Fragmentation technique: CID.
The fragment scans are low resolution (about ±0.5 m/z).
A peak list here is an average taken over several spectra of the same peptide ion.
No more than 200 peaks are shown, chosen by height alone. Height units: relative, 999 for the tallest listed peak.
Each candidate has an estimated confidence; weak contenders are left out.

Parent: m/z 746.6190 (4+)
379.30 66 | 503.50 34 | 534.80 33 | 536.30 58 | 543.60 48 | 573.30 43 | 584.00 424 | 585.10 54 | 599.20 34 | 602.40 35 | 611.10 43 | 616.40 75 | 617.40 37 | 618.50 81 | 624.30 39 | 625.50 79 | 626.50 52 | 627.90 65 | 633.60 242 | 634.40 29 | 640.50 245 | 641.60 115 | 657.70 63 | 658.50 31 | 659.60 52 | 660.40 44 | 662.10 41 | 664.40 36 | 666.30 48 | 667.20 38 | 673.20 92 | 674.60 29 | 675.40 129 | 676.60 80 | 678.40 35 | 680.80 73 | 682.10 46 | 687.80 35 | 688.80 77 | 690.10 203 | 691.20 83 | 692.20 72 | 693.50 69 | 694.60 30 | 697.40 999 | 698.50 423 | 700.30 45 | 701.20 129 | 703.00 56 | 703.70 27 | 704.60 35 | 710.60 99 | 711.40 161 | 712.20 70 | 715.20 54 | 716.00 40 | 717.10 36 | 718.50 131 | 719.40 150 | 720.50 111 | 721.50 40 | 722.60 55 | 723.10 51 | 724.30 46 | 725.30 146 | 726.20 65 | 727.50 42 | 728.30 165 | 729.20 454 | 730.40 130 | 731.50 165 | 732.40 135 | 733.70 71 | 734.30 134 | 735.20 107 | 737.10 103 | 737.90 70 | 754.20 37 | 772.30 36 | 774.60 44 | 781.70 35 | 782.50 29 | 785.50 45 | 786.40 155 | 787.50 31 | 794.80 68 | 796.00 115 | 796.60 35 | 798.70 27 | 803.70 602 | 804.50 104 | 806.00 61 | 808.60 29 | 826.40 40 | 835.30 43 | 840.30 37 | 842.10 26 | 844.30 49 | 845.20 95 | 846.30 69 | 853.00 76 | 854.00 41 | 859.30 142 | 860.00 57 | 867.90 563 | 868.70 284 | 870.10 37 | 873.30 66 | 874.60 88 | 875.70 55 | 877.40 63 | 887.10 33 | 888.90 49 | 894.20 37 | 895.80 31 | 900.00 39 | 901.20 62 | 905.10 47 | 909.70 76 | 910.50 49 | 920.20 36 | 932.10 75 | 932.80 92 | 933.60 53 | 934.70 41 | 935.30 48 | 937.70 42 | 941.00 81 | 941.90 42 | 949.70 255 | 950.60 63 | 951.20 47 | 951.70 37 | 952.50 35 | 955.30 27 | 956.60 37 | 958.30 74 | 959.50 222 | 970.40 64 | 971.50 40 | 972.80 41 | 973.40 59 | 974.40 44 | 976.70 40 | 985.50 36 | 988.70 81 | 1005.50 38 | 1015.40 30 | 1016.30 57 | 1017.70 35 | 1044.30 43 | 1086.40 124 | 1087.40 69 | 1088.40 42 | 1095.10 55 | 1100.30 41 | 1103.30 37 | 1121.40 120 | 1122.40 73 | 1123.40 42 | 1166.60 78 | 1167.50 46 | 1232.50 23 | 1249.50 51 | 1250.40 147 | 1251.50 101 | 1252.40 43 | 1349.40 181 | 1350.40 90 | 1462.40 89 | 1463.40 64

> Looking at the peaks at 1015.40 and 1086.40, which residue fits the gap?
They sit 71.00 apart, and that matches alanine (A) (residue mass 71.04).

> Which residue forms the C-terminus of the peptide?
Lysine (K)

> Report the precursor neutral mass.
Neutral mass = 4 × (m/z − 1.00728) = 2982.447 Da.

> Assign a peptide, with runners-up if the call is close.
KPPMMSIDDAYEVLNLPVGQGLHDESK
Confidence: near certain

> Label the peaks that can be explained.
584.00 (y11^2+); 633.60 (y17^3+); 640.50 (y12^2+); 690.10 (b12^2+); 697.40 (y13^2+); 711.40 (y6-NH3); 728.30 (y6); 796.00 (b14^2+); 803.70 (y15^2+); 867.90 (y16^2+); 874.60 (b24^3+); 949.70 (y17^2+); 970.40 (y9); 971.50 (y9 M+1); 1015.40 (b9); 1086.40 (b10); 1087.40 (b10 M+1); 1166.60 (y11); 1167.50 (y11 M+1); 1249.50 (b11)

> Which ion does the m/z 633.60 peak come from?
The m/z 633.60 peak is y17^3+, meaning the last 17 residues (YEVLNLPVGQGLHDESK), charge 3+.